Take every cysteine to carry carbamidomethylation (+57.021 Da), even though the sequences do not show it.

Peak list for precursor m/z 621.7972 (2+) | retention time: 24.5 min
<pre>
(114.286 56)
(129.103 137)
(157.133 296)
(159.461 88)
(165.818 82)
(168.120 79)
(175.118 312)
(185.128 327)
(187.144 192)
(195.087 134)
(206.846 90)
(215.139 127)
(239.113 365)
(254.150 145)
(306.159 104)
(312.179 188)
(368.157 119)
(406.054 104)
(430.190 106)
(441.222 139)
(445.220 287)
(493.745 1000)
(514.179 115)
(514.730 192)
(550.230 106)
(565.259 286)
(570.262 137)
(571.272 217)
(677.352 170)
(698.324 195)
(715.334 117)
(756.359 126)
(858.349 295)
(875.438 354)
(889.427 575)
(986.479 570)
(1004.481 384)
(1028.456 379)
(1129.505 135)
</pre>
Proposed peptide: ITGLCQEEHR [secure, 99%]
Modifications: only the fixed ones
Elemental formula: C50H83N17O18S
Theoretical neutral mass: 1241.5823 Da
Backbone bonds with an ion: 8 of 9
Organism: Homo sapiens
Assigned peaks: y8 (1028.46) | y1 (175.12) | y6 (858.35) | y9²⁺ (565.26) | y5 (698.32) | a2 (187.14) | y8²⁺ (514.73) | y2 (312.18) | b3-H2O (254.15) | y3 (441.22) | y4 (570.26) | y9 (1129.51) | b2 (215.14)

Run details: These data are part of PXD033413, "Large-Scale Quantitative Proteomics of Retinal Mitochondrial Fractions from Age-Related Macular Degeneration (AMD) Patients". Sample from Homo sapiens. The sample: material: retinal pigment epithelium, organelle-enriched fraction; clinical group: no AMD (Minnesota Grading System stage 1). Proteolytic enzyme: trypsin. Mass spectrometer used: Orbitrap Fusion Lumos.